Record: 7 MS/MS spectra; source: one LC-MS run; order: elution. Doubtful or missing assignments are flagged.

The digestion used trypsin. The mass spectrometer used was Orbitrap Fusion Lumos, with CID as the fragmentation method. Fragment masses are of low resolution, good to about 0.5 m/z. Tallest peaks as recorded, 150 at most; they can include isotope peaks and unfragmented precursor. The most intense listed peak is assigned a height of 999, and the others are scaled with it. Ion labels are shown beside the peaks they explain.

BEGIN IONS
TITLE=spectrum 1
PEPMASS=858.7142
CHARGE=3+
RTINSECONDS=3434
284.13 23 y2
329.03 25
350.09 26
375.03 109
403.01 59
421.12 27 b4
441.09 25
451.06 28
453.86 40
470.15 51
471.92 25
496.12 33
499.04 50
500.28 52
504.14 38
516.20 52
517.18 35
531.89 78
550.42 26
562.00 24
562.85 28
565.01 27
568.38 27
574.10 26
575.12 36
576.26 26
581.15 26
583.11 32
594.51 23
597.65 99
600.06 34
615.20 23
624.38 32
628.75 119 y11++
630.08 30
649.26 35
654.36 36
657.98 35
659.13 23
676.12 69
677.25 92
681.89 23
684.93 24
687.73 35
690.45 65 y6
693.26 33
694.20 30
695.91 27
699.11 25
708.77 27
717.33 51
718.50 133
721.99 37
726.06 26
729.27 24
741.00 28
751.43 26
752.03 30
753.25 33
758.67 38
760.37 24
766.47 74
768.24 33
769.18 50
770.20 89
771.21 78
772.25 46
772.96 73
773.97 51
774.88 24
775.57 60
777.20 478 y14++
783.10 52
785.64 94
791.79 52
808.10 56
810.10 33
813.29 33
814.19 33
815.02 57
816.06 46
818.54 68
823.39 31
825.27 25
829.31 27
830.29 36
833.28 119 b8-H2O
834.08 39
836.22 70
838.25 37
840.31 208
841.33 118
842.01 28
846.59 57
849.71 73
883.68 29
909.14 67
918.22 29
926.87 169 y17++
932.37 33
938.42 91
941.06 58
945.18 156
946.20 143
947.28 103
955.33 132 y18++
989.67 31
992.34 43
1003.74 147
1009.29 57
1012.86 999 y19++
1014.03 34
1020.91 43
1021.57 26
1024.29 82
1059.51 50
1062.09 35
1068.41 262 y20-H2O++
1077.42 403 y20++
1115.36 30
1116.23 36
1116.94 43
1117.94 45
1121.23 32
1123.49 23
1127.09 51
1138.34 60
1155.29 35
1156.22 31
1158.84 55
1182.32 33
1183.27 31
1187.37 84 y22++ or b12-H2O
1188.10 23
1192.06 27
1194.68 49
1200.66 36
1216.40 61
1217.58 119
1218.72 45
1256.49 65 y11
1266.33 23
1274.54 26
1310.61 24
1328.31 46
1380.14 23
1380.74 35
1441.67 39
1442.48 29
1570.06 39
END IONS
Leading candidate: EAGYEN[Deamidated]GEGLPSITYSTNDAGYHK
Probability correct: 0.98
Other contenders: none
Formula: C111H160N28O43
Bond coverage: 8 of 23
Order not shown by the fragments: E1-Y4, E8-L10, P11-I13, T14-N18, D19-Y22, H23-K24

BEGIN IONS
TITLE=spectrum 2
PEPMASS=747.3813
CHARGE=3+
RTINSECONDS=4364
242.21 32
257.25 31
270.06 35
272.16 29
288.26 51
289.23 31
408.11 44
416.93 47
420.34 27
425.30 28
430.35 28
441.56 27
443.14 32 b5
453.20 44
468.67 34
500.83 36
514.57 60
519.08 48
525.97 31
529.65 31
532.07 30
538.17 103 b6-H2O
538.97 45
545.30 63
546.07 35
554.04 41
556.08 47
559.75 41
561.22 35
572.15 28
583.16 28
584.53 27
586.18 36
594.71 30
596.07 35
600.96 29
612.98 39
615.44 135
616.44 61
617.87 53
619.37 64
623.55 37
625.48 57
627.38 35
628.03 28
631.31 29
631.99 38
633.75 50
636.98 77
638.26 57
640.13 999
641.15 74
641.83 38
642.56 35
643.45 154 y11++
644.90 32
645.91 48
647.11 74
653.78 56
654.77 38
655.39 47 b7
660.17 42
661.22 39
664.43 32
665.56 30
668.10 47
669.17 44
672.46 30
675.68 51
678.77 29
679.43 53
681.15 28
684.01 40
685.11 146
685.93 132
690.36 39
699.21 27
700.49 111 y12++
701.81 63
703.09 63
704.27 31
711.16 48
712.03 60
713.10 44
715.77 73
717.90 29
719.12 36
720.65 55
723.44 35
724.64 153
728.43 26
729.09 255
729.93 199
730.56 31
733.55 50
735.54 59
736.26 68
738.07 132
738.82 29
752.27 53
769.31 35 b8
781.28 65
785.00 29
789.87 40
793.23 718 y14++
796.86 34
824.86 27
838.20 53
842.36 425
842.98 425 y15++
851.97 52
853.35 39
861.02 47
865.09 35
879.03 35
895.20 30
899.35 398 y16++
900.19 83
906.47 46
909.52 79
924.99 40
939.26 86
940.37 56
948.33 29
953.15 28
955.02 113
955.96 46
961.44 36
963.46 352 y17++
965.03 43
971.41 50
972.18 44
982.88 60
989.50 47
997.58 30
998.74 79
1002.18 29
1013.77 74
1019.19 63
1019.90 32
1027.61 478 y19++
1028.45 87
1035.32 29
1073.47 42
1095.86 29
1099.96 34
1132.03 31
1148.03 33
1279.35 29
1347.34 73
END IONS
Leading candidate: SVGAQLVNAN[Deamidated]GEAYIHPLETR
Probability correct: 0.95
Other contenders: none
Formula: C97H154N28O33
Bond coverage: 8 of 20
Order not shown by the fragments: S1-V2, G3-A4, G11-R21

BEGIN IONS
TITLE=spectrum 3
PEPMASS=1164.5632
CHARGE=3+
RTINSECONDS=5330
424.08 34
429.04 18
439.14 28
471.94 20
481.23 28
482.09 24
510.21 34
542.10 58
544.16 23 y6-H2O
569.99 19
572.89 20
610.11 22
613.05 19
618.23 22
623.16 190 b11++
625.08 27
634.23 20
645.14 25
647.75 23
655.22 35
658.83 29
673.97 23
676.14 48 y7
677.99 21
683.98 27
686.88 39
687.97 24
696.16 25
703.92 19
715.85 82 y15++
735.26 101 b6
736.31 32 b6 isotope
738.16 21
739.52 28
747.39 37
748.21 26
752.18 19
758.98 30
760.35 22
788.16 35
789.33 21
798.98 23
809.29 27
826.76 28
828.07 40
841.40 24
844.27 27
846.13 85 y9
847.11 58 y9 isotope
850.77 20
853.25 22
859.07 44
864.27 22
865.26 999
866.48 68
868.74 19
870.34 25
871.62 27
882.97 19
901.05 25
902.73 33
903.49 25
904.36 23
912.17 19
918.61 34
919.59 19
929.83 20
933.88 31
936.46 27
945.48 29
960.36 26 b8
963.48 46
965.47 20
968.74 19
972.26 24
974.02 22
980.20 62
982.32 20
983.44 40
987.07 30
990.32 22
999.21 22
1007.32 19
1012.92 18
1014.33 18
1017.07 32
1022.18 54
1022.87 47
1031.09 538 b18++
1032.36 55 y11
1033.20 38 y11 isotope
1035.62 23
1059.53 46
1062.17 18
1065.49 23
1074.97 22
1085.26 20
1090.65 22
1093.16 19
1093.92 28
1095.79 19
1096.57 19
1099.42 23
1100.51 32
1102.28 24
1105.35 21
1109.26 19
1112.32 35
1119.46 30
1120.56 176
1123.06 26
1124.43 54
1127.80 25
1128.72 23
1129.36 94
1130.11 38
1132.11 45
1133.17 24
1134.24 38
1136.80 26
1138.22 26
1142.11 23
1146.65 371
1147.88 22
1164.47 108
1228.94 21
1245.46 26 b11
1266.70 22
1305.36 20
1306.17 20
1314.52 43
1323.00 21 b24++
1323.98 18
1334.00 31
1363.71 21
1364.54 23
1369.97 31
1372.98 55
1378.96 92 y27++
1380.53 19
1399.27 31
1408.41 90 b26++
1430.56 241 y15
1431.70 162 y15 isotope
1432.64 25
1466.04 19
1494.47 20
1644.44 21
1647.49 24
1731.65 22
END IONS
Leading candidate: HLNIEQPQVGESWEISNVPGDESVVANGTEAGK as its M+1 isotope
Probability correct: 0.90
Other contenders: none
Formula: C149H232N42O55
Bond coverage: 7 of 32
Order not shown by the fragments: H1-Q6, P7-Q8, V9-E11, S12-V18, P19-E22, S23-V24, V25-A26, N27-K33

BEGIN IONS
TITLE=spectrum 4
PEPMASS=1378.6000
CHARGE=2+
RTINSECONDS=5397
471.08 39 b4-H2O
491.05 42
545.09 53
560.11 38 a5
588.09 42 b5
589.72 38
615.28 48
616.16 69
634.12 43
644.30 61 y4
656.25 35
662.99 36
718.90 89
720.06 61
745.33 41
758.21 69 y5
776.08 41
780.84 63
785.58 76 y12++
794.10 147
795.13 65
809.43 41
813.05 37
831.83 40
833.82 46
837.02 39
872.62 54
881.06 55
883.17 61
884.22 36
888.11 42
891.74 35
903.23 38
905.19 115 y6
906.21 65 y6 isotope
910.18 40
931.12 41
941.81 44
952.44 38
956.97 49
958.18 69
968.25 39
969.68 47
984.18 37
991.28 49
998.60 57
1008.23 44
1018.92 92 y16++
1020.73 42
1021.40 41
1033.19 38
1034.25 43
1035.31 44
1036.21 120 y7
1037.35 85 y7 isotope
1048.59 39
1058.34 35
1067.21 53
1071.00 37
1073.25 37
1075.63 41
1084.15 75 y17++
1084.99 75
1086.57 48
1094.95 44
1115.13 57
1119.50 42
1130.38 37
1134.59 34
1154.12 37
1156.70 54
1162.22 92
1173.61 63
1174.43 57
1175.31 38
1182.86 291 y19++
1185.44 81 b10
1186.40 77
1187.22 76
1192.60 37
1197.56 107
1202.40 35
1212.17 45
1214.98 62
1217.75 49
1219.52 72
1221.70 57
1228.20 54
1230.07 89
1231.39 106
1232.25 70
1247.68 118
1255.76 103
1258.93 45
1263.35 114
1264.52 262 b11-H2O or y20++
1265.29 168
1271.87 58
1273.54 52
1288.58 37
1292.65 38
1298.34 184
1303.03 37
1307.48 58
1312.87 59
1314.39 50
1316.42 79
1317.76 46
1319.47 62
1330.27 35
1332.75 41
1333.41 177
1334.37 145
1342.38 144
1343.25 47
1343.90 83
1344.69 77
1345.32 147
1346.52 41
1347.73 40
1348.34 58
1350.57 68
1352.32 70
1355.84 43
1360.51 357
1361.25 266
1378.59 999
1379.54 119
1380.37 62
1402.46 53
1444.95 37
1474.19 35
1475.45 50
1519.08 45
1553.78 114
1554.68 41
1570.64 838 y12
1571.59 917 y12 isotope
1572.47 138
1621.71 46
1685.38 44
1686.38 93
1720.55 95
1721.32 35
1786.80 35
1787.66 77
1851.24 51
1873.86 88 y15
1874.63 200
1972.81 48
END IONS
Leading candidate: VEYPVMYSTDPENGHMFNC[Nethylmaleimide]IQR as its M+1 isotope
Probability correct: 0.80
Other contenders: VEYPVMYSTDPEN[Deamidated]GHMFNC[Nethylmaleimide]IQR, probability 0.20
Deamidation and a 13C precursor both add about 1 Da.

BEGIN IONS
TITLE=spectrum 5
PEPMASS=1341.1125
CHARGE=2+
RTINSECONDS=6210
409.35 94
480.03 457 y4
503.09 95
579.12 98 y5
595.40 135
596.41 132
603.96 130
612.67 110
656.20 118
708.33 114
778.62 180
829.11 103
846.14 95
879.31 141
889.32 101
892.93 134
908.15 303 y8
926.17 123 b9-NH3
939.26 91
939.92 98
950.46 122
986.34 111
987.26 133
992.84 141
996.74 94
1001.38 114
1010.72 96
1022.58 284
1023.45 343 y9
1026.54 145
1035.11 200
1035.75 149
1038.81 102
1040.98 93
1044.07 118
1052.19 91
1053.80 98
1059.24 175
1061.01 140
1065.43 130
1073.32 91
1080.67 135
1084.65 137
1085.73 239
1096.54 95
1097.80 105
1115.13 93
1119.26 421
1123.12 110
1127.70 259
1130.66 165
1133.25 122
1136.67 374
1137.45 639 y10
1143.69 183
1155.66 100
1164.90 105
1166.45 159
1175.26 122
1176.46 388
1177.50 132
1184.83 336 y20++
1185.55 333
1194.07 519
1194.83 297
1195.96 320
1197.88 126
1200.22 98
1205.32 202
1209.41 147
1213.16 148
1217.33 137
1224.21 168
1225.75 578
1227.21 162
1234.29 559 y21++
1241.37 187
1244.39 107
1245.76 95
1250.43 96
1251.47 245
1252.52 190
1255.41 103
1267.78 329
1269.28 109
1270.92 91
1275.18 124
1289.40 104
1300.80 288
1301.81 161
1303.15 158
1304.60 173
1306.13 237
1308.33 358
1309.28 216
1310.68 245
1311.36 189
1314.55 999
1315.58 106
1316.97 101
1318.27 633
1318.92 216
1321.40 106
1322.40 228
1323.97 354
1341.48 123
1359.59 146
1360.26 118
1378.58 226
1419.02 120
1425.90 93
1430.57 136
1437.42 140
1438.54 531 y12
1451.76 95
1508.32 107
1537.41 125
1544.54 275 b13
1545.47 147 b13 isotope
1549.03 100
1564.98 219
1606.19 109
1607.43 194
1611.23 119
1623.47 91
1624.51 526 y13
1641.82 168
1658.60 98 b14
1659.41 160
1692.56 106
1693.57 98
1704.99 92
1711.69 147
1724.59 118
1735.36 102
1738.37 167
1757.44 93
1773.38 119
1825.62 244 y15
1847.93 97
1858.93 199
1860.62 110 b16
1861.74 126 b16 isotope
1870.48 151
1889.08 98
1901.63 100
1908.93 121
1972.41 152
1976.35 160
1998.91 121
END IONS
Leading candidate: NVVNGQPFSNWWDNN[Deamidated]SNQVAFSR
Probability correct: 0.35
Other contenders: NVVNGQPFSNWWDN[Deamidated]NSNQVAFSR, probability 0.25; NVVN[Deamidated]GQPFSNWWDNNSNQVAFSR, probability 0.15; NVVNGQPFSNWWDNNSNQ[Deamidated]VAFSR, probability 0.10
The peaks do not settle the modification site.

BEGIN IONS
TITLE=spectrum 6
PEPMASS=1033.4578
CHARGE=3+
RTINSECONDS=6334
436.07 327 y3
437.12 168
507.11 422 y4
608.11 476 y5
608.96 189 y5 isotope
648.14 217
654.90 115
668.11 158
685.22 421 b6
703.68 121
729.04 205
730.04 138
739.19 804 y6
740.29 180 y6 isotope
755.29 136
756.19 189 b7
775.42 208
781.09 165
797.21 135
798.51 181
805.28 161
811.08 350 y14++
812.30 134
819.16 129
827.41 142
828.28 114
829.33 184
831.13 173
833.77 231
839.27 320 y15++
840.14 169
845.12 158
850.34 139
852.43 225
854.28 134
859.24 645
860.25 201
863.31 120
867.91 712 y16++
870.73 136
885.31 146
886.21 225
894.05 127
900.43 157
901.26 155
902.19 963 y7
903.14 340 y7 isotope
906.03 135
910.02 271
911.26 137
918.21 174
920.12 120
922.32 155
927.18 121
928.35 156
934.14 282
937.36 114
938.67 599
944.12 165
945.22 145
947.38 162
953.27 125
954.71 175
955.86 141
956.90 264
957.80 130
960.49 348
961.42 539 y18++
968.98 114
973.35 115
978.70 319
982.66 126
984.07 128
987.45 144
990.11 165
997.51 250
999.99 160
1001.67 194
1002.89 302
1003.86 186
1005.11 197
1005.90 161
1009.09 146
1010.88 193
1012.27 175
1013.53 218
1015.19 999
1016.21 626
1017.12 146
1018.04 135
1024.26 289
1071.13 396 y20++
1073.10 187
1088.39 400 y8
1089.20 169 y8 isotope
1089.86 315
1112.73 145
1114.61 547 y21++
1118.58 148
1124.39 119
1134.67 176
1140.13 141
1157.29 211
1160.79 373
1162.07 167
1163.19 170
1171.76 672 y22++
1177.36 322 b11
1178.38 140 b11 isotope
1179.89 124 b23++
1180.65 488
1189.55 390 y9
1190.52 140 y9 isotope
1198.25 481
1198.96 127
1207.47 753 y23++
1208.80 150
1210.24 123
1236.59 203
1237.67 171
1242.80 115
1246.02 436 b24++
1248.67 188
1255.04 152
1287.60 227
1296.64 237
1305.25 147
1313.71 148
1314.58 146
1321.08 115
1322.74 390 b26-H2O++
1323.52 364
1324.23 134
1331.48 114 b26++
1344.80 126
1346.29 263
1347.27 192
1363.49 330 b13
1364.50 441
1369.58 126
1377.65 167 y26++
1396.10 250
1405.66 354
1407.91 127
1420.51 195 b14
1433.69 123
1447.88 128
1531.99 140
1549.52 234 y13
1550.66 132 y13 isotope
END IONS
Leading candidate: DVENNIANSGYSVGGAGSSETWYMTAFNR as its M+1 isotope
Probability correct: 0.80
Other contenders: DVENNIAN[Deamidated]SGYSVGGAGSSETWYMTAFNR, probability 0.15
Deamidation and a 13C precursor both add about 1 Da.

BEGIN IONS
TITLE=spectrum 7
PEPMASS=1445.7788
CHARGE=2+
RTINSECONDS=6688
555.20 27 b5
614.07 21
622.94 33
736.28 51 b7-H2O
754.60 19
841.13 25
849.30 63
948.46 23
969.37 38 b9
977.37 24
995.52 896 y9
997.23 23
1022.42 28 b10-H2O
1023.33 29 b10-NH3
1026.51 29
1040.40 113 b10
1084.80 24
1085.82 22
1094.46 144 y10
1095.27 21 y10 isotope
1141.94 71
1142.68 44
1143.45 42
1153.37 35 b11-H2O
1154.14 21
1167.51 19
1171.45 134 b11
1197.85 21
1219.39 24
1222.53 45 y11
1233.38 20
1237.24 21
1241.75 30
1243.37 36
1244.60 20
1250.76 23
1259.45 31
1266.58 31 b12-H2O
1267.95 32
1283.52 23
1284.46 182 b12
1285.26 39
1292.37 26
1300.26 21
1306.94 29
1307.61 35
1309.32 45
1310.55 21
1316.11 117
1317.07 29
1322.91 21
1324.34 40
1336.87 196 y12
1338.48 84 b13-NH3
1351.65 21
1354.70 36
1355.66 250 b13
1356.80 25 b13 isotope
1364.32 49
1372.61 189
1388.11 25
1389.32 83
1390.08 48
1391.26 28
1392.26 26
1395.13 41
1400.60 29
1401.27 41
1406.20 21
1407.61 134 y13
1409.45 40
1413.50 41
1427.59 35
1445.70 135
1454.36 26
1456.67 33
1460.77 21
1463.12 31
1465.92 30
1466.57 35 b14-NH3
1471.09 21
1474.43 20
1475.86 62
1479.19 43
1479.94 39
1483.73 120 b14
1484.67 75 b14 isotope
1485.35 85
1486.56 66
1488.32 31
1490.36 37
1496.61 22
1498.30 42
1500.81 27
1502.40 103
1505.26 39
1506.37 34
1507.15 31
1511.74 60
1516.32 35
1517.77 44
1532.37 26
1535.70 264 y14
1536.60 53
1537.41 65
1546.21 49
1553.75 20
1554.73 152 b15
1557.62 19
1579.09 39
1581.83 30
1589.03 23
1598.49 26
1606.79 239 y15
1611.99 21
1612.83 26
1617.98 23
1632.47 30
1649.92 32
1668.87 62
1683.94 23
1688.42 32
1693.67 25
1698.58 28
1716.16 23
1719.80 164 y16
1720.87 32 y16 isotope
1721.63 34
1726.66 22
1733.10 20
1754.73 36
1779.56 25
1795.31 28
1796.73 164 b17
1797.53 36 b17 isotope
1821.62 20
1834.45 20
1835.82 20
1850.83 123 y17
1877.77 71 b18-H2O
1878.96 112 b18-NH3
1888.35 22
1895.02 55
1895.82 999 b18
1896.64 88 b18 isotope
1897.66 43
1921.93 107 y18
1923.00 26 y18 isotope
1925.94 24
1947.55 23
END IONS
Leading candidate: NN[Deamidated]ILVQASQAMLAQANQVPQGVLQLLQ
Probability correct: 0.45
Other contenders: N[Deamidated]NILVQASQAMLAQANQVPQGVLQLLQ, probability 0.25; NNILVQASQ[Deamidated]AMLAQANQVPQGVLQLLQ, probability 0.10; NNILVQ[Deamidated]ASQAMLAQANQVPQGVLQLLQ, probability 0.10
The peaks do not settle the modification site.